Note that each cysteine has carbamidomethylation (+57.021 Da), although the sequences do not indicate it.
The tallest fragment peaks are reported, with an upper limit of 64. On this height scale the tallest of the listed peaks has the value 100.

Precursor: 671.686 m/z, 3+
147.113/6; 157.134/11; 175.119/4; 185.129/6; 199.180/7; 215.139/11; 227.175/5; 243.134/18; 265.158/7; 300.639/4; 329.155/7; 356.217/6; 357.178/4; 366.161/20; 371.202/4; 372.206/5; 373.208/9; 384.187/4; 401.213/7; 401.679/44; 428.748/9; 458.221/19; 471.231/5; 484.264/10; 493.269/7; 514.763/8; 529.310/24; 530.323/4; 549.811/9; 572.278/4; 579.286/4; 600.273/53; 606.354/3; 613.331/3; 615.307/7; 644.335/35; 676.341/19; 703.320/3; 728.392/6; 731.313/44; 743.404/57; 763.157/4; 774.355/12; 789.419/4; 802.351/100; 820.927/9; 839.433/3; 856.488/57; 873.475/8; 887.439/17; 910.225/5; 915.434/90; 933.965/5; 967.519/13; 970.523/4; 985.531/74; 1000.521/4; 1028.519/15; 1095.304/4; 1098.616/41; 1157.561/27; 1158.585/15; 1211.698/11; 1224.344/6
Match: RGDAAEMALLELVDRPEK, 0.99
Modified residues: none
Intensity explained: 89%
Cleavages seen: 13 of 17
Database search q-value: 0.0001
Protein: Large ribosomal subunit protein bL17 (rplQ, Q1D747)
Precursor neutral mass: 2012.036 Da
Order taken from the database: R1-D3, P16-E17
Annotated peaks:
147.113/6 "y1"; 157.134/11 "AL-CO internal"; 175.119/4 "?"; 185.129/6 "AL internal"; 199.180/7 "LL-CO internal"; 215.139/11 "LE-CO internal"; 227.175/5 "LL internal"; 243.134/18 "LE internal"; 265.158/7 "y4++"; 300.639/4 "b6++"; 329.155/7 "b3"; 356.217/6 "LLE internal"; 357.178/4 "?"; 366.161/20 "b7++"; 371.202/4 "VDR internal"; 372.206/5 "y6++"; 373.208/9 "y3"; 384.187/4 "?"; 401.213/7 "?"; 401.679/44 "b8++"; 428.748/9 "y7++"; 458.221/19 "b9++"; 471.231/5 "b5"; 484.264/10 "y8-H2O++"; 493.269/7 "y8++"; 514.763/8 "b10++"; 529.310/24 "y4"; 530.323/4 "?"; 549.811/9 "y9++"; 572.278/4 "a6"; 579.286/4 "b11++"; 600.273/53 "b6"; 606.354/3 "y10++"; 613.331/3 "?"; 615.307/7 "?"; 644.335/35 "y5"; 676.341/19 "?"; 703.320/3 "a7"; 728.392/6 "?"; 731.313/44 "b7"; 743.404/57 "y6"; 763.157/4 "?"; 774.355/12 "a8"; 789.419/4 "?"; 802.351/100 "b8"; 820.927/9 "b15++"; 839.433/3 "?"; 856.488/57 "y7"; 873.475/8 "?"; 887.439/17 "a9"; 910.225/5 "?"; 915.434/90 "b9"; 933.965/5 "b17++"; 967.519/13 "y8-H2O"; 970.523/4 "?"; 985.531/74 "y8"; 1000.521/4 "a10"; 1028.519/15 "b10"; 1095.304/4 "?"; 1098.616/41 "y9"; 1157.561/27 "b11"; 1158.585/15 "?"; 1211.698/11 "y10"; 1224.344/6 "?"

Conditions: The sample is from Myxococcus xanthus DK 1622. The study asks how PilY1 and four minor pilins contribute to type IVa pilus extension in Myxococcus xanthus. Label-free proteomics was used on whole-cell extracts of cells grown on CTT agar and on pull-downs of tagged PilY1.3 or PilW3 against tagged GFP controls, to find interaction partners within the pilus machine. Conditions of this sample: strain: DK1622 derivative. The proteins had been digested by trypsin. For these measurements the instrument was Q Exactive.